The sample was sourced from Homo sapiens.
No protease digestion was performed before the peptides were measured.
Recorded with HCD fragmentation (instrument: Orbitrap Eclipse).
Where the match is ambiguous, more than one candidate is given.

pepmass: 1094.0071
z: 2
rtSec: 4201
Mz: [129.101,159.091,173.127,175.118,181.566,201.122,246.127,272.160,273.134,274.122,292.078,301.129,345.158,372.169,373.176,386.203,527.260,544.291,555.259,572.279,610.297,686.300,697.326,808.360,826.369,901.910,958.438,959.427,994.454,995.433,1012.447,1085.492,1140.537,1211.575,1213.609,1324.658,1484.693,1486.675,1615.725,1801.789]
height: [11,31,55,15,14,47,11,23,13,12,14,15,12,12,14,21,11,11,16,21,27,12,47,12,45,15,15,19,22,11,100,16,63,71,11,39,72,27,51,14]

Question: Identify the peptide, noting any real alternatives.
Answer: SLANWMC[Carbamidomethyl]LAKWESGYNTR (0.99)

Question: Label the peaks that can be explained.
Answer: 159.091 imm(W), 173.127 a2, 175.118 y1, 201.122 b2, 246.127 int C[Carbamidomethyl]L-CO, 272.160 b3, 273.134 int NW-CO, 274.122 int C[Carbamidomethyl]L, 292.078 int MC[Carbamidomethyl], 301.129 int NW, 345.158 int C[Carbamidomethyl]LA, 373.176 y3-NH3, 386.203 b4, 555.259 b5-NH3, 572.279 b5, 610.297 y5, 686.300 b6-NH3, 697.326 y6, 808.360 y13++, 826.369 y7, 958.438 y15++, 959.427 b8-NH3, 994.454 y8-H2O, 995.433 y8-NH3, 1012.447 y8, 1085.492 parent-NH3++, 1140.537 y9, 1211.575 y10, 1324.658 y11, 1484.693 y12, 1615.725 y13, 1801.789 y14

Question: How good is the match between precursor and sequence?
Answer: Computed m/z 1094.0091, giving -1.9 ppm error.

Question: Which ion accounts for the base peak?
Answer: The ion observed at m/z 1012.447 is y8. It represents the last 8 residues (WESGYNTR), charge 1+.